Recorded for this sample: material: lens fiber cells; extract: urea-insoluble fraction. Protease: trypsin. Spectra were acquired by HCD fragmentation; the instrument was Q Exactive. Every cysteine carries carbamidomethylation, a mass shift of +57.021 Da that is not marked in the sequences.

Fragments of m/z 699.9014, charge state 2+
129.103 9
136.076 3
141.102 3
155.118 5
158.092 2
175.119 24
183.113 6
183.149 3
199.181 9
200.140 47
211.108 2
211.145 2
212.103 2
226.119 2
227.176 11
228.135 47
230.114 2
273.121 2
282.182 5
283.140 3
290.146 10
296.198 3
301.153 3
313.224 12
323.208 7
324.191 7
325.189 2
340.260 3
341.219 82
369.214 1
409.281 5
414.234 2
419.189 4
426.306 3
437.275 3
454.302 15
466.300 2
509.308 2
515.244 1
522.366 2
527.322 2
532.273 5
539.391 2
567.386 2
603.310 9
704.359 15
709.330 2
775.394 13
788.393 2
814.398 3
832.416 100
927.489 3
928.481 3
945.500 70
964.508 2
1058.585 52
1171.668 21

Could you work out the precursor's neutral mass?
1397.788 Da [(m/z − 1.00728) × 2].

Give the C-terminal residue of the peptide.
That is arginine (R).

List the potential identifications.
NLLLLGATAIEDR, 0.99

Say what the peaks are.
158.09 y1-NH3; 175.12 y1; 199.18 LL-CO internal; 200.14 a2; 211.11 b2-NH3; 212.10 GAT-H2O internal; 227.18 LL internal; 228.14 b2; 230.11 GAT internal; 273.12 y2-NH3; 290.15 y2; 301.15 GATA internal; 313.22 a3; 323.21 b3-H2O; 324.19 b3-NH3; 340.26 LLL internal; 341.22 b3; 419.19 y3; 426.31 a4; 437.28 b4-NH3; 454.30 b4; 515.24 y4-NH3; 532.27 y4; 539.39 a5; 567.39 b5; 603.31 y5; 704.36 y6; 775.39 y7; 814.40 y8-H2O; 832.42 y8; 927.49 y9-H2O; 928.48 y9-NH3; 945.50 y9; 1058.59 y10; 1171.67 y11

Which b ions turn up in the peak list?
b2, b3, b4 and b5.

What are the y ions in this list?
y1, y2, y3, y4, y5, y6, y7, y8, y9, y10 and y11.

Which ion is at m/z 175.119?
The ion observed at m/z 175.119 is y1. It represents the last residue (R), charge 1+.